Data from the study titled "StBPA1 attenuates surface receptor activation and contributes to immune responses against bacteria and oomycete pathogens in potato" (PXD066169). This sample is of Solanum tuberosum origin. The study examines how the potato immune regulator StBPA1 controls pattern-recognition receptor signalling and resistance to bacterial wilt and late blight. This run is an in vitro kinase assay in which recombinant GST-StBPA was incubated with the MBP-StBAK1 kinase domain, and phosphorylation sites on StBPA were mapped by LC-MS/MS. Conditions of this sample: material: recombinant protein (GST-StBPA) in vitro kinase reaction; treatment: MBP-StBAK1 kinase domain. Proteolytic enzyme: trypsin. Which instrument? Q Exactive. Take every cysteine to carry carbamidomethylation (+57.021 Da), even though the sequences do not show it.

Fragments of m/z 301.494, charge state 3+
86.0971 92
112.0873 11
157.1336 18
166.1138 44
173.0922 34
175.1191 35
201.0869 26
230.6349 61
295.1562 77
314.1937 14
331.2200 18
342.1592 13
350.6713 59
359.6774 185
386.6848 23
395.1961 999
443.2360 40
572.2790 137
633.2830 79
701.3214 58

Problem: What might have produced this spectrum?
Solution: LAEEERR
P(correct): 0.99

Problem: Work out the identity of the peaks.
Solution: y6++ 395.1961; y5++ 359.6774; y4-NH3 572.2790; immonium L/I 86.0971; y4++ 295.1562; y3++ 230.6349; y5-H2O++ 350.6713; y5-NH3 701.3214; y2++ 166.1138; y3-NH3 443.2360; y1 175.1191; internal AE-CO 173.0922; internal AE 201.0869; y6-NH3++ 386.6848; a2 157.1336; y2 331.2200; y2-NH3 314.1937; immonium R-NH3 112.0873

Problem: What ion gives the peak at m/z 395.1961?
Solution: m/z 395.1961 = y6++; the last 6 residues (AEEERR), charge 2+.

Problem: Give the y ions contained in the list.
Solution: y1, y2, y3, y4, y5 and y6.

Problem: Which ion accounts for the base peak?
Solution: The ion y6++ accounts for m/z 395.1961: the last 6 residues (AEEERR), charge 2+.